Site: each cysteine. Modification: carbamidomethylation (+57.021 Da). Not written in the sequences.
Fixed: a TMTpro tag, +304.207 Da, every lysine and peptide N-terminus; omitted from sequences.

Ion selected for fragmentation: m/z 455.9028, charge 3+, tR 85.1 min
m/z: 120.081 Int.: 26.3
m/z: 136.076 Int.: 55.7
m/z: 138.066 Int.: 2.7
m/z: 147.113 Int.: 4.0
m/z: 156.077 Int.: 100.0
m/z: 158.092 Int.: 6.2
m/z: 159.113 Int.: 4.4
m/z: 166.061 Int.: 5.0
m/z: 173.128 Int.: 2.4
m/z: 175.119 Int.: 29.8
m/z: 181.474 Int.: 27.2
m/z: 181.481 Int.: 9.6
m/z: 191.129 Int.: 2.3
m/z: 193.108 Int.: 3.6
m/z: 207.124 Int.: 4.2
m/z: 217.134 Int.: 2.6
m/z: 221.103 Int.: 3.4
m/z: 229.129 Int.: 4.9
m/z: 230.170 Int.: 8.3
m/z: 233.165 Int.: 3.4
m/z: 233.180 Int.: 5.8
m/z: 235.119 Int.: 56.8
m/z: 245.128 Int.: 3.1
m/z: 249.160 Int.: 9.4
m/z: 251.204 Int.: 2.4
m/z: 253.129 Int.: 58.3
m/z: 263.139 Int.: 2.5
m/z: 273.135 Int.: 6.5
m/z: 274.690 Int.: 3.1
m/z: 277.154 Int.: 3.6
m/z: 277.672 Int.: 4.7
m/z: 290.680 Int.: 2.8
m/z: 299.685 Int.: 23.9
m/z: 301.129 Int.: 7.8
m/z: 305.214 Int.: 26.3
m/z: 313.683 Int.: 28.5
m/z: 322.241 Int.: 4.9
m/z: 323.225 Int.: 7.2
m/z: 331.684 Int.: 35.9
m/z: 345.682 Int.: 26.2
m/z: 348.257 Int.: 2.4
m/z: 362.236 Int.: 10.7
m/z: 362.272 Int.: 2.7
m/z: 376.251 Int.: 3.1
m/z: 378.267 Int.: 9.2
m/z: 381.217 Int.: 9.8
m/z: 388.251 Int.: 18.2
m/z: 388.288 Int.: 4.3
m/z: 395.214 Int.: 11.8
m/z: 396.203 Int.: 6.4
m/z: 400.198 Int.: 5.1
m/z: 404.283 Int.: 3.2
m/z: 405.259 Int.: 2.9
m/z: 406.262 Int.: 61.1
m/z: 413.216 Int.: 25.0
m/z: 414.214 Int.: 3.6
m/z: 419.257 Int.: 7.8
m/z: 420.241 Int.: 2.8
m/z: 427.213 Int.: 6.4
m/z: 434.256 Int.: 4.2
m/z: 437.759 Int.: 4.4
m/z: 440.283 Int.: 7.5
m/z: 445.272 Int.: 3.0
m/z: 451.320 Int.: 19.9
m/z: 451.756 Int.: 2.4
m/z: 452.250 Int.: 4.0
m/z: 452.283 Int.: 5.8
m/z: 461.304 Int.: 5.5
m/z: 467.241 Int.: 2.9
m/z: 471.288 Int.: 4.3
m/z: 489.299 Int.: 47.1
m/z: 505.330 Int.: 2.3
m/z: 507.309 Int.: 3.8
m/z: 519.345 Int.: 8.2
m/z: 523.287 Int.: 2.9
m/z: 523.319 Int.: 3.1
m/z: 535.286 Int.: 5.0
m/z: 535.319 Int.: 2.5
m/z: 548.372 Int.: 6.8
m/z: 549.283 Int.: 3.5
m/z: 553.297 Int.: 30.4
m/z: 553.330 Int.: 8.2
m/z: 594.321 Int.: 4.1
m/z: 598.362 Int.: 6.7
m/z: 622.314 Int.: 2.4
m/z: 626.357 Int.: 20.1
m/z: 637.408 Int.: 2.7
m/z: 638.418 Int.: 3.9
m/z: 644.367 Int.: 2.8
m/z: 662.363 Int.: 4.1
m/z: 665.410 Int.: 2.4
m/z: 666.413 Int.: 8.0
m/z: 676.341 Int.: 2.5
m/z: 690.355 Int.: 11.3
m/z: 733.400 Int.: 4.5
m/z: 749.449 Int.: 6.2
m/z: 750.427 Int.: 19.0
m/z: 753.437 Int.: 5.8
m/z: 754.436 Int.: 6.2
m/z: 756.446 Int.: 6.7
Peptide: TM[+15.9949]HYIFPH, probability 0.99
PTMs: oxidation on M2 | Molecular formula: C58[13C]7H93N13[15N]2O15S | Mass error: -0.4 ppm | Precursor neutral mass: 1364.687 Da | Cleavage: one end was not made by the enzyme | Order not fixed by the main ion series: none
Identified fragments:
y1	156.077
y2	253.129
y3	400.198
y5	676.341
b1	406.262
b2	553.297
b3	690.355
b3^2	345.682
b4^2	427.213
y1-H2O	138.066
y2-H2O	235.119
b2-CH4SO	489.299
b2-H2O	535.286
b3-CH4SO	626.357
a1	378.267
a3	662.363
HYI internal	414.214
Imm-F	120.081
Imm-Y	136.076
cleaved tag	305.214

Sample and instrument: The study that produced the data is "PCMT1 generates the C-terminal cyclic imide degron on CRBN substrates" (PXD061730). Species in the dataset: Homo sapiens and Mus musculus. Enzymatic digestion was performed using trypsin. MS instrument: Orbitrap Eclipse | fragmentation: HCD.